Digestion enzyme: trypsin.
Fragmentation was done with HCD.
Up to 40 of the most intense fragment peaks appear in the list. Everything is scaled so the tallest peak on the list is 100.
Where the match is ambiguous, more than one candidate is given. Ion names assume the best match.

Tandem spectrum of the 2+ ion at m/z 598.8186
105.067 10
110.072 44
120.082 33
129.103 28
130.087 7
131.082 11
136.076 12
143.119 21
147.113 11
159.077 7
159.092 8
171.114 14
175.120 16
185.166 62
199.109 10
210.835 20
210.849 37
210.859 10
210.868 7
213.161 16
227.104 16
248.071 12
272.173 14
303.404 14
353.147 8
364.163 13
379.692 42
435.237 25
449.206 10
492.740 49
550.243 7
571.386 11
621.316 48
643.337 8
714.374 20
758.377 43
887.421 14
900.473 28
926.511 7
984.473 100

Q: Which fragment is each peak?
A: 175.120 y1 +R | 272.173 y2 +P | 435.237 y3 +Y | 621.316 y4 +W | 758.377 y5 +H | 379.692 y5^2+ | 887.421 y6 +E | 984.473 y7 +P | 492.740 y7^2+ | 213.161 b2 +LV | 185.166 a2 | 199.109 PE-CO internal | 227.104 PE internal | 364.163 PEH internal | 550.243 PEHW internal | 110.072 imm. H | 136.076 imm. Y | 159.092 imm. W

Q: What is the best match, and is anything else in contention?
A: LVPEHWYPR
ID confidence: confident

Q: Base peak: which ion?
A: The identity of the m/z 984.473 peak is y7: the last 7 residues (PEHWYPR), charge 1+.